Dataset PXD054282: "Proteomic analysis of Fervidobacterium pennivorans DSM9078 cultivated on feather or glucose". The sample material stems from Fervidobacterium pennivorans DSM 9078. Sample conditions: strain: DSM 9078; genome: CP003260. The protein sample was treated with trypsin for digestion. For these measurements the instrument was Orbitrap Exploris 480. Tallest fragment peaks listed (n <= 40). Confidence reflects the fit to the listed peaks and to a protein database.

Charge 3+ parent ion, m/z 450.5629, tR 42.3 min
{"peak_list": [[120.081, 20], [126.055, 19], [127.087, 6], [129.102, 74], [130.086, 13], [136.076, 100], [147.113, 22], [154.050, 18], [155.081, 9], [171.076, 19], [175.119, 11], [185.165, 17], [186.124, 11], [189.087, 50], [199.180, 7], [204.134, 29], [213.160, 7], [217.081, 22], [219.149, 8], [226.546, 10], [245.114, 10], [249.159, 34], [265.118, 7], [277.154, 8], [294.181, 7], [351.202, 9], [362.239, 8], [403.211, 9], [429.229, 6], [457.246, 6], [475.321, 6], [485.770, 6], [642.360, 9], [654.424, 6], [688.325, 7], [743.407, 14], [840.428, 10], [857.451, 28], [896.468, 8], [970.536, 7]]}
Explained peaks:
  147.113 y1 +K
  294.181 y2 +F
  457.246 y3 +Y
  642.360 y5 +GK
  743.407 y6 +T
  857.451 y7 +N
  429.229 y7^2
  970.536 y8 +L
  485.770 y8^2
  217.081 b2 +SE
  129.102 y1-H2O
  130.086 y1-NH3
  277.154 y2-NH3
  840.428 y7-NH3
  189.087 a2
  186.124 internal GK
  120.081 immonium F
  136.076 immonium Y
Peptide call: SEYLNTGKYFK
Estimated probability: 99%
Close rivals: none
Modified residues: none
Molecular formula: C63H92N14O19
Calculated mass: 1348.6663 Da
Matched intensity: 61%
Backbone bonds with an ion: 8 of 10
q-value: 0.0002
Species: Fervidobacterium pennivorans
Neutral mass: 1348.667 Da
Residues the ladder does not order: S1-E2, G7-K8